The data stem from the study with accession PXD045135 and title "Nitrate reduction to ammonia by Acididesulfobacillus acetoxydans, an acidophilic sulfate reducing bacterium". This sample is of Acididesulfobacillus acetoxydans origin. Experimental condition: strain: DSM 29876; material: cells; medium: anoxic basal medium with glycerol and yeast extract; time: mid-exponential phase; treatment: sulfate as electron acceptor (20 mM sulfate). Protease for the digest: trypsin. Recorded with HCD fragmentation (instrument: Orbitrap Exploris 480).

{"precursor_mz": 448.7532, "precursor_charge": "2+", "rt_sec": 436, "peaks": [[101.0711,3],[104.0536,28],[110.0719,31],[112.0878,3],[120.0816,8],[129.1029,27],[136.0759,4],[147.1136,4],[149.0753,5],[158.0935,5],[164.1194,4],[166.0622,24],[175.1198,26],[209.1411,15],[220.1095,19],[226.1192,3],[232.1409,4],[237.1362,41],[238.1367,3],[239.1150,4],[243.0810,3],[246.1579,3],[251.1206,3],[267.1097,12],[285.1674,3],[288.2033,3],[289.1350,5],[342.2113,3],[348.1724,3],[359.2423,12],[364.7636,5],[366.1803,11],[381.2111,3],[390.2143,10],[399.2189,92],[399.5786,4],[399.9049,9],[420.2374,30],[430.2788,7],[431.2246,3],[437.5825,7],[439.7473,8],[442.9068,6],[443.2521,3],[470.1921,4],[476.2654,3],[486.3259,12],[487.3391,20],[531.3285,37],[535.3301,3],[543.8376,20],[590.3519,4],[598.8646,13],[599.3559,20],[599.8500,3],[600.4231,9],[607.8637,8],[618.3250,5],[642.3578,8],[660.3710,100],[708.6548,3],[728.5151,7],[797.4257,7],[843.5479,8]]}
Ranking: {"VHETALAR": "99%"}
Elemental formula: C38H65N13O12 | Theoretical neutral mass: 895.4876 Da | Cleavages seen: 7 of 7 | Protein: Ribonuclease M5 (rnmV, A0A8S0XUZ1) | Residues: 189-196 | Neutral mass: 895.492 Da | Residues the ladder does not order: none
Fragment matches: 110.0719 imm. H; 112.0878 imm. R-NH3; 158.0935 y1-NH3; 175.1198 y1; 209.1411 a2; 237.1362 b2; 238.1367 b2 isotope; 239.1150 int(HE-CO); 246.1579 y2; 267.1097 int(HE); 342.2113 y3-NH3; 348.1724 b3-H2O; 359.2423 y3; 366.1803 b3; 390.2143 y7-H2O^2+; 399.2189 y7^2+; 430.2788 y4; 439.7473 prec-H2O^2+; 531.3285 y5; 642.3578 y6-H2O; 660.3710 y6; 797.4257 y7